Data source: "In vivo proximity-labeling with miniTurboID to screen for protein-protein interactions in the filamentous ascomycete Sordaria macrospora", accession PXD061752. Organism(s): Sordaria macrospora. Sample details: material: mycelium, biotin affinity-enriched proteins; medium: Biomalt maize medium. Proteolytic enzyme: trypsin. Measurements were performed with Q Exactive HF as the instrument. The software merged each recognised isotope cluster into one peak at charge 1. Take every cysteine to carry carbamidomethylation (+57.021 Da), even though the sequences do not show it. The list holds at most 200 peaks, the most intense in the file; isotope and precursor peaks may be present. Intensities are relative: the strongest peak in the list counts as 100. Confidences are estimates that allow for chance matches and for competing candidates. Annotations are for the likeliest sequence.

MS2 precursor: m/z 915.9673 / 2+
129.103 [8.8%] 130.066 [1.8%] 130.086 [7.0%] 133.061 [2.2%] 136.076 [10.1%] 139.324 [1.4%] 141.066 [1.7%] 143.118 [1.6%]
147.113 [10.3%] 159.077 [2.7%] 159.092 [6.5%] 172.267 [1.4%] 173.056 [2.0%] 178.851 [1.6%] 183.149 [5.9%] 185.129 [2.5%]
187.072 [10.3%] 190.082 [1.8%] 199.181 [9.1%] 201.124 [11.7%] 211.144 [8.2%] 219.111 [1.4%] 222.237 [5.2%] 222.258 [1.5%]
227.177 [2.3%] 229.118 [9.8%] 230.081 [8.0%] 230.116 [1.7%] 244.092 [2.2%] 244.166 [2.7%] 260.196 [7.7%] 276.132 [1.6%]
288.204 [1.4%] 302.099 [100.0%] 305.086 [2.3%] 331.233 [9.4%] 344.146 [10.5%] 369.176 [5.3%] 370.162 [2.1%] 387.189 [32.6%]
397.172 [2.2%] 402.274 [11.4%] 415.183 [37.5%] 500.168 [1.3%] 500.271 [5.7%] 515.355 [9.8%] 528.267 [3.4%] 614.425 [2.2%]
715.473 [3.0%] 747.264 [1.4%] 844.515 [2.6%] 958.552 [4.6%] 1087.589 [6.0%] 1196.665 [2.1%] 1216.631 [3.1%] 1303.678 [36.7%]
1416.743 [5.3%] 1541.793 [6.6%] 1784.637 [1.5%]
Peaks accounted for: y1-H2O+ (129.103) | y1-NH3+ (130.086) | y1+ (147.113) | a2+ (159.077) | internal-LA (185.129) | b2+ (187.072) | internal-LI-CO (199.181) | internal-IS (201.124) | internal-LI (227.177) | internal-DL (229.118) | internal-EN (244.092) | y2+ (260.196) | b3+ (302.099) | y3+ (331.233) | internal-DDL (344.146) | a4+ (387.189) | b4-H2O+ (397.172) | y4+ (402.274) | b4+ (415.183) | a5+ (500.271) | y5+ (515.355) | b5+ (528.267) | y6+ (614.425) | y7+ (715.473) | y8+ (844.515) | y9+ (958.552) | y12+ (1303.678)
First choice: ADDLISEENETVLAALK
Estimated probability: 99%
Formula: C78H131N19O31; Theoretical neutral mass: 1829.9258 Da; Cleavages seen: 13 of 16; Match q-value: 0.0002; Protein match: Cytochrome b-c1 complex subunit 7 (SMACR_05539, A0A8S9A0W8); Taxon: Sordaria macrospora; Neutral mass: 1829.920 Da; Stretches of unproven order: A1-D2, S6-E8